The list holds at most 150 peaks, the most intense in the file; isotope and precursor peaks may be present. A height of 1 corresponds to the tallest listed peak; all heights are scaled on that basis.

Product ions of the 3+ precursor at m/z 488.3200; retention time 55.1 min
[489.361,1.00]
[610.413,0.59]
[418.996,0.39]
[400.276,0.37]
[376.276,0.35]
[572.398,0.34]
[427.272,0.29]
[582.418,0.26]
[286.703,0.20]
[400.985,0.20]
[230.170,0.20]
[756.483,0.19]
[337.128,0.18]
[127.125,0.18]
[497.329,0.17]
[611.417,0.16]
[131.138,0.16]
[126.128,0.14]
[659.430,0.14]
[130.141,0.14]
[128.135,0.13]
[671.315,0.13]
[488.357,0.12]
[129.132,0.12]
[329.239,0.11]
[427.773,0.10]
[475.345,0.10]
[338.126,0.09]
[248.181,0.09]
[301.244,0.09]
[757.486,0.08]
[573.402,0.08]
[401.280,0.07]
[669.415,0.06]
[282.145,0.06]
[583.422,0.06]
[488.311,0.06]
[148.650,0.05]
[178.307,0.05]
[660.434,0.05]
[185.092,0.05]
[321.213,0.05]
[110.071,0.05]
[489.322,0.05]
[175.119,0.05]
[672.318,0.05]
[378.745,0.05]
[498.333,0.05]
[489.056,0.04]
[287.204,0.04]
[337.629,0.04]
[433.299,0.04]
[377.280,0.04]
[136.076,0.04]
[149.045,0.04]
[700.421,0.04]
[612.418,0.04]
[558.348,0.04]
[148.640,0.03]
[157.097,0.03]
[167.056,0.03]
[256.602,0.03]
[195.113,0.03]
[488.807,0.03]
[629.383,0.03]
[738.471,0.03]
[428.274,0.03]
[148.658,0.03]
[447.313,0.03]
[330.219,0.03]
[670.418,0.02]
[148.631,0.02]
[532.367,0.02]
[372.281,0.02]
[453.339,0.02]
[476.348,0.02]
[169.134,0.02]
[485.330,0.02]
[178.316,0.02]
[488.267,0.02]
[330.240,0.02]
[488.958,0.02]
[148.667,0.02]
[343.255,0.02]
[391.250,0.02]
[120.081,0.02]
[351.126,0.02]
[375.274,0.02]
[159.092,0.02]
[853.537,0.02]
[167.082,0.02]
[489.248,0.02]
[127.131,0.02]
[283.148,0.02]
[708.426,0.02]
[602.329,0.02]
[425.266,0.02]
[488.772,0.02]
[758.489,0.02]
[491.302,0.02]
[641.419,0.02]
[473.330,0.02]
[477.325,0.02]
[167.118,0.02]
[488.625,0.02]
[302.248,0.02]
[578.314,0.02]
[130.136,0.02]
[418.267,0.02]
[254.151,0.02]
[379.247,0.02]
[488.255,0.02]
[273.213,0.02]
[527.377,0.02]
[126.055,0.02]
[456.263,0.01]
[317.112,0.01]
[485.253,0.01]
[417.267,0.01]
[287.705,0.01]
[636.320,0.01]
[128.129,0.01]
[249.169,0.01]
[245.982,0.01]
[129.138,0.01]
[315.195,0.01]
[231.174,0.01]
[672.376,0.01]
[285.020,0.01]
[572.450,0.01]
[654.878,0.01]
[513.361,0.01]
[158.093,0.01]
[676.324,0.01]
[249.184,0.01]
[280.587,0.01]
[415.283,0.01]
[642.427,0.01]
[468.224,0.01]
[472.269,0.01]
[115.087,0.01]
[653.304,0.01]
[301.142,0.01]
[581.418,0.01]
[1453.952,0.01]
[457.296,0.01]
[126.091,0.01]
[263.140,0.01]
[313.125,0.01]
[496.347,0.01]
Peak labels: {"376.28": "y1", "475.35": "y2", "572.40": "y3", "286.70": "y3(2+)", "659.43": "y4", "330.22": "y4(2+)", "756.48": "y5", "378.75": "y5(2+)", "853.54": "y6", "427.27": "y6(2+)", "329.24": "b1", "400.28": "b2", "497.33": "b3", "610.41": "b4", "641.42": "y4-18", "321.21": "y4-18(2+)", "738.47": "y5-18", "418.27": "y6-18(2+)", "301.24": "a1", "372.28": "a2", "582.42": "a4", "157.10": "PS-28 internal", "167.08": "PS-18 internal", "167.12": "PP-28 internal", "185.09": "PS internal", "195.11": "PP internal", "282.15": "PPS internal", "230.17": "intact tag", "126.13": "reporter", "127.13": "reporter", "127.13": "reporter", "128.13": "reporter", "128.14": "reporter", "129.13": "reporter", "129.14": "reporter", "130.14": "reporter", "130.14": "reporter", "131.14": "reporter", "231.17": "intact tag iso1", "283.15": "PPS internal iso1", "287.20": "y3(2+) iso1", "287.71": "y3(2+) iso2", "302.25": "a1 iso1", "330.24": "b1 iso1", "377.28": "y1 iso1", "379.25": "y5(2+) iso1", "401.28": "b2 iso1", "427.77": "y6(2+) iso1", "428.27": "y6(2+) iso2", "476.35": "y2 iso1", "498.33": "b3 iso1", "573.40": "y3 iso1", "583.42": "a4 iso1", "611.42": "b4 iso1", "612.42": "b4 iso2", "642.43": "y4-18 iso1", "660.43": "y4 iso1", "757.49": "y5 iso1", "758.49": "y5 iso2"}
Rank 1: (+229.16)-VAPIPPSPVK(+229.16)
How sure: 99%
Chemical formula: C64[13C]8H121N13[15N]2O16
Monoisotopic mass: 1461.9325 Da
Precursor mass error: +3.9 ppm
Matched intensity: 58%
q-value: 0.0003
Observed mass: 1461.938 Da
Order taken from the database: none

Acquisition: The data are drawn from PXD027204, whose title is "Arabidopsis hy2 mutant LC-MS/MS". Sample from Arabidopsis thaliana. The sample: strain: Col-4; material: seedlings; genotype: wild type; medium: half-strength Murashige and Skoog, 1% sucrose, agar; fraction: 5. Peptides were produced with trypsin as the protease. Fragmentation by HCD; spectra measured on Orbitrap Fusion Lumos.